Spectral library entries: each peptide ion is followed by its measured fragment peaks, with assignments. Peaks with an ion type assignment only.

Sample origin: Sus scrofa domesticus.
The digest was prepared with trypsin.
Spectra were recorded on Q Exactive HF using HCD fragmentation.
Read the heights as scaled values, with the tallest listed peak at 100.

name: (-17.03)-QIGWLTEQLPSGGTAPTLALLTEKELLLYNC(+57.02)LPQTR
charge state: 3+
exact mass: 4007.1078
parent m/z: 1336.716
mz  rel. int.  assignment
359.157  14  int. TEQ
440.230  72  a4
468.225  99  b4
472.241  17  int. LTEQ
501.277  32  y4
581.308  48  b5
664.344  31  b6-H2O
682.357  29  b6
793.388  24  b7-H2O
888.437  25  y7
921.447  11  b8-H2O
1034.525  7  b9-H2O
1051.496  23  y8
1164.575  18  y9
1243.691  12  y21^2
1277.667  14  y10
1358.242  6  y24^2
1390.750  10  y11
1469.779  14  y27-H2O^2
1470.812  16  b28-NH3^2
1478.794  100  y27^2
1519.798  12  y12
1520.797  13  y12 iso1
1647.889  15  y13
1776.931  7  y14
1877.997  22  y15
1991.069  9  y16
2104.145  8  y17
Match confidence: very high

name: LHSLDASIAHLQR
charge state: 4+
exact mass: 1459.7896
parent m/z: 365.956
mz  rel. int.  assignment
110.072  85  imm H
141.066  6  int. AS-H2O
157.134  7  int. IA-CO
159.077  14  int. AS
173.129  89  int. SL-CO
175.119  29  y1
181.109  10  int. AH-CO
185.129  4  int. IA
187.072  5  int. DA
201.124  20  int. SL
209.104  29  int. AH
223.155  16  a2
225.099  16  int. HS
251.150  82  b2
277.164  100  y4^2
283.651  4  b5^2
286.152  5  y2-NH3
303.178  24  y2
310.188  6  a3
312.683  68  y5^2
320.172  21  b3-H2O
322.186  13  int. IAH
338.182  37  b3
369.225  22  y6^2
403.735  6  y7-H2O^2
409.219  5  int. SIAH
412.741  24  y7^2
416.262  66  y3
433.256  11  b4-H2O
439.257  8  y8-H2O^2
448.264  6  y8^2
451.265  8  b4
453.210  10  int. HSLD
548.282  6  b5-H2O
553.321  51  y4
566.293  18  b5
624.358  76  y5
737.441  5  y6
Match confidence: very high

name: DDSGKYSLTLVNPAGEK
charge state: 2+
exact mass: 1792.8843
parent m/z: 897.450
mz  rel. int.  assignment
129.103  67  y1-H2O
130.086  6  y1-NH3
147.113  12  y1
169.097  7  int. PA
186.124  35  int. GK
214.119  5  int. VN
226.118  7  int. PAG
231.062  9  b2
258.145  7  y2-H2O
273.156  14  int. SGK
318.094  6  b3
333.177  30  y3
355.162  13  int. PAGE
357.103  13  b4-H2O
375.116  6  b4
404.215  8  y4
436.220  7  int. SGKY
483.258  9  y5-H2O
485.201  6  b5-H2O
501.268  100  y5
503.207  11  b5
597.300  6  y6-H2O
615.311  56  y6
638.283  7  a6
648.263  15  b6-H2O
666.272  31  b6
710.397  7  y13^2
714.378  28  y7
738.904  6  y14^2
753.310  12  b7
782.424  13  y15^2
827.461  23  y8
866.389  8  b8
888.450  7  precursor-H2O^2
888.941  10  precursor-NH3^2
928.511  47  y9
949.432  6  b9-H2O
967.436  5  b9
1041.602  19  y10
1062.513  5  b10-H2O
1080.531  9  b10
1110.616  5  y11-H2O
1128.629  60  y11
1179.595  11  b11
1291.691  52  y12
Match confidence: very high

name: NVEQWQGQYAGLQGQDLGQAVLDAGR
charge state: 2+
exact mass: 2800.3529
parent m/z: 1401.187
mz  rel. int.  assignment
214.119  30  b2
232.140  24  y2
240.098  8  int. EQ-H2O
258.108  16  int. EQ
303.178  100  y3
314.144  6  int. QGQ
315.145  22  int. QW
343.161  26  b3
418.204  52  y4
443.204  9  int. QWQ
454.194  9  b4-NH3
471.220  31  b4
500.227  8  int. QWQG
531.289  73  y5
629.309  9  a5
630.358  39  y6
639.284  8  b5-H2O
640.273  11  b5-NH3
657.299  36  b5
701.397  46  y7
767.340  6  b6-H2O
768.330  11  b6-NH3
785.355  16  b6
842.375  11  b7
886.474  72  y9
953.409  11  b8-NH3
970.434  11  b8
999.558  62  y10
1114.585  38  y11
1133.501  13  b9
1187.517  9  b10-NH3
1242.647  11  y12
1282.639  6  y13-NH3
1299.664  83  y13
1374.641  6  b12
1409.721  10  y14-H2O
1410.699  31  y14-NH3
1427.725  39  y14
1540.807  21  y15
1580.803  8  y16-NH3
1597.829  92  y16
1668.867  62  y17
1831.931  50  y18
1942.958  8  y19-NH3
1960.003  7  y19
1999.975  6  y20-NH3
2017.025  53  y20
2128.041  11  y21-NH3
Match confidence: very high

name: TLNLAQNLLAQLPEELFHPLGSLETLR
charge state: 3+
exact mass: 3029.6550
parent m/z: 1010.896
mz  rel. int.  assignment
215.140  13  b2
228.134  25  int. LN
242.150  8  int. QL
299.172  10  int. NLA
311.171  10  b3-H2O
313.186  8  int. LAQ
329.182  29  b3
341.220  10  int. LNL
356.147  7  int. PEE
356.193  8  int. QNL
389.248  7  y3
427.229  12  int. NLAQ
442.266  15  b4
469.232  12  int. LPEE
495.291  8  b5-H2O
616.295  11  int. PEELF
753.356  16  int. PEELFH
775.441  8  y7
869.466  41  y15^2
926.015  11  y16^2
926.517  16  y16^2 iso1
981.529  10  y17-NH3^2
985.567  100  y9
1025.550  13  y18^2
1026.053  24  y18^2 iso1
1082.094  17  y19^2
1082.588  27  y19^2 iso1
1122.626  35  y10
1138.635  11  y20^2
1251.671  11  y11-H2O
1269.695  22  y11
1295.214  10  y23^2
1382.776  13  y12
1737.924  62  y15
Match confidence: very high